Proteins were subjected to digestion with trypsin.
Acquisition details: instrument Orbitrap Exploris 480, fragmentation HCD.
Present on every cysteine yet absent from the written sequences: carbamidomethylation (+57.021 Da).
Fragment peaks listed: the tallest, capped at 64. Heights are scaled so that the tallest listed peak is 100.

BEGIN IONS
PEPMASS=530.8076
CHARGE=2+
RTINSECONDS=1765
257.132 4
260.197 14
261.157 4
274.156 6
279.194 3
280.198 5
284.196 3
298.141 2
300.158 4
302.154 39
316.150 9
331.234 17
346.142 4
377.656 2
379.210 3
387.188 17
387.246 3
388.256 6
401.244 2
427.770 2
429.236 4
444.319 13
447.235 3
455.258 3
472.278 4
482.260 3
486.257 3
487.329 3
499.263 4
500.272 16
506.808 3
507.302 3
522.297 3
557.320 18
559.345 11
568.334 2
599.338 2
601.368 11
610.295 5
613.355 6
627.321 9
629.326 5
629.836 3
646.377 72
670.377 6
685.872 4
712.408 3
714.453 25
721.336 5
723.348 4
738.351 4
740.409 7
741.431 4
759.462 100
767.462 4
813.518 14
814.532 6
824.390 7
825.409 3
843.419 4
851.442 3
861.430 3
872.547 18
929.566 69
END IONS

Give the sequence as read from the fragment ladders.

A precursor at m/z 530.8076 with charge 2+ means a neutral mass of 1059.601 Da.

y fragments, read from the C-terminus, starting with one water and one proton (19.018):
y2 260.197: +241.179 = possibly K + L/I (order not shown)
y3 331.234: +71.037 = A
y4 444.319: +113.085 = L/I
y5 559.345: +115.026 = D
y6 646.377: +87.032 = S
y7 759.462: +113.085 = L/I
y8 872.547: +113.085 = L/I
y9 929.566: +57.019 = G
Spacing between the final y ion and MH+: 131.04 = M

Combined: MGLLSDLA(241.179 Da). These steps give only the mass of each gap. I and L are not distinguished.

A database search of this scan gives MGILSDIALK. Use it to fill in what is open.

- LK: calculated 241.179, observed 241.179
The peptide's calculated mass is 1059.600 Da.

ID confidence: high
Labelled peaks:
| m/z | ion |
|---|---|
| 260.197 | y2+ |
| 331.234 | y3+ |
| 444.319 | y4+ |
| 559.345 | y5+ |
| 646.377 | y6+ |
| 759.462 | y7+ |
| 872.547 | y8+ |
| 929.566 | y9+ |
| 302.154 | b3+ |
| 427.770 | y8-H2O++ |
| 274.156 | a3+ |
| 522.297 | parent-NH3++ |
| 284.196 | int GIL |
| 298.141 | int LSD-H2O |
| 300.158 | int DIA |
| 316.150 | int LSD |
| 387.188 | int SDIA |
| 429.236 | int ILSD |
Probable second peptide in the scan: QRVDQLLQYWGGK (3+, m/z 530.95): y3+ 261.157, y4+ 447.235, b4+ 499.263, y5+ 610.295, b5+ 627.321, b6+ 740.409, y7+ 851.442